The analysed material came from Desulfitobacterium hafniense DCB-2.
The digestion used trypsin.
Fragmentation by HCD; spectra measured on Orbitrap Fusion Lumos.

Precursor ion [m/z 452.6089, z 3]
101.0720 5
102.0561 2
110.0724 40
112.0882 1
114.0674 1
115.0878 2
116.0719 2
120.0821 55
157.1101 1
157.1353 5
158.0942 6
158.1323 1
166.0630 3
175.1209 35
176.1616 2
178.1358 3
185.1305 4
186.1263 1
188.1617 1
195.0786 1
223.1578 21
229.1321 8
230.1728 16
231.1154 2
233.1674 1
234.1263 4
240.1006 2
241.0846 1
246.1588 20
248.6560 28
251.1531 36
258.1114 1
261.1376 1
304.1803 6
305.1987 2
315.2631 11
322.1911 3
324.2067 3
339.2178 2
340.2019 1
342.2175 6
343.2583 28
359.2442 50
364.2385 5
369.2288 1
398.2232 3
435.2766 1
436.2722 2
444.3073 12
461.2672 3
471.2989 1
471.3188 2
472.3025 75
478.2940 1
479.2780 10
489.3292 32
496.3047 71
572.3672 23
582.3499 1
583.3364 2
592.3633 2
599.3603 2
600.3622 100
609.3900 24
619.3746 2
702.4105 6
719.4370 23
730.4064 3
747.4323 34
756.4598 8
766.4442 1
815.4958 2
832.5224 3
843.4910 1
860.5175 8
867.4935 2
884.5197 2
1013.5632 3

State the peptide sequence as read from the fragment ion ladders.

The precursor, m/z 452.6089 with charge state 3+, has neutral mass 1354.805 Da.

From a start of water plus a proton (19.018), the y ions read from the C-terminal end:
y1 175.1209: +156.1031 = R
y2 246.1588: +71.0379 = A
y3 359.2442: +113.0854 = L/I
y4 496.3047: +137.0605 = H
y5 609.3900: +113.0853 = L/I
y6 756.4598: +147.0698 = F
y7 884.5197: +128.0599 = Q
y8 1013.5632: +129.0435 = E
What remains between the final y ion and the whole peptide (MH+)? 342.25 = L/I with the terminal +229.16

Take a proton (1.007) as the start and read the b series from the N-terminus:
b1 343.2583: +342.2510 = L/I with the terminal +229.16
b2 472.3025: +129.0442 = E
b3 600.3622: +128.0597 = Q
b4 747.4323: +147.0701 = F
b5 860.5175: +113.0852 = L/I

The peptide that matches is [TMT6plex]-LEQFLHLAR, with a calculated mass of 1354.792 Da. Telling L from I takes more than these masses.

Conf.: 99%
Fragment assignments: 101.0720 -> immonium Q | 102.0561 -> immonium E | 110.0724 -> immonium H | 112.0882 -> immonium R-NH3 | 120.0821 -> immonium F | 157.1101 -> y1-H2O | 157.1353 -> LA-CO internal | 158.0942 -> y1-NH3 | 175.1209 -> y1 | 185.1305 -> LA internal | 223.1578 -> LH-CO internal | 229.1321 -> y2-NH3 | 230.1728 -> tag ion | 240.1006 -> EQ-H2O internal | 246.1588 -> y2 | 248.6560 -> y4++ | 251.1531 -> LH internal | 258.1114 -> EQ internal | 305.1987 -> y5++ | 315.2631 -> a1 | 322.1911 -> HLA internal | 342.2175 -> y3-NH3 | 343.2583 -> b1 | 359.2442 -> y3 | 364.2385 -> LHL internal | 398.2232 -> FLH internal | 435.2766 -> LHLA internal | 444.3073 -> a2 | 472.3025 -> b2 | 478.2940 -> y4-H2O | 479.2780 -> y4-NH3 | 496.3047 -> y4 | 572.3672 -> a3 | 582.3499 -> b3-H2O | 583.3364 -> b3-NH3 | 592.3633 -> y5-NH3 | 600.3622 -> b3 | 609.3900 -> y5 | 719.4370 -> a4 | 730.4064 -> b4-NH3 | 747.4323 -> b4 | 756.4598 -> y6 | 832.5224 -> a5 | 843.4910 -> b5-NH3 | 860.5175 -> b5 | 867.4935 -> y7-NH3 | 884.5197 -> y7 | 1013.5632 -> y8